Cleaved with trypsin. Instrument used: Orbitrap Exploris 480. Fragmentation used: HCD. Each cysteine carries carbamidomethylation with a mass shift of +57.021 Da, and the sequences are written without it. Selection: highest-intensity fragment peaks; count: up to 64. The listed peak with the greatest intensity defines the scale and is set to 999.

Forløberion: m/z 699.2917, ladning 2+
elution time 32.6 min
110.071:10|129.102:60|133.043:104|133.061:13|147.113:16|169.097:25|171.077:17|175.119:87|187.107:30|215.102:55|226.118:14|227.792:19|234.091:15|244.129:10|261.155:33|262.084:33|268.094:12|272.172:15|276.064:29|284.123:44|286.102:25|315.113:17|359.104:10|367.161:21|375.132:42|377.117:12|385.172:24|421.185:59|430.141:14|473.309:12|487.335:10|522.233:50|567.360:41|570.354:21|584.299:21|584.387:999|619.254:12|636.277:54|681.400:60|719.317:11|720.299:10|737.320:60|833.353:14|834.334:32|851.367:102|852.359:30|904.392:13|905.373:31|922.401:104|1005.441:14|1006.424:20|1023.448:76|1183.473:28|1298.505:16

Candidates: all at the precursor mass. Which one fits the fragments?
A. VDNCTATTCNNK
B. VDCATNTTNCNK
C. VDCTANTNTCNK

(C)
The counts of b and y ions that match are 7 for A, 11 for B and 13 for C.

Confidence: very strong, 99%
Ions assigned: 129.102 y1-H2O, 133.043 Imm-C(cam), 147.113 y1, 187.107 a2, 215.102 b2, 244.129 y2-NH3, 261.155 y2, 375.132 b3, 421.185 y3, 522.233 y4, 619.254 y5-NH3, 636.277 y5, 719.317 y6-H2O, 720.299 y6-NH3, 737.320 y6, 833.353 y7-H2O, 834.334 y7-NH3, 851.367 y7, 904.392 y8-H2O, 905.373 y8-NH3, 922.401 y8, 1005.441 y9-H2O, 1006.424 y9-NH3, 1023.448 y9, 1183.473 y10, 1298.505 y11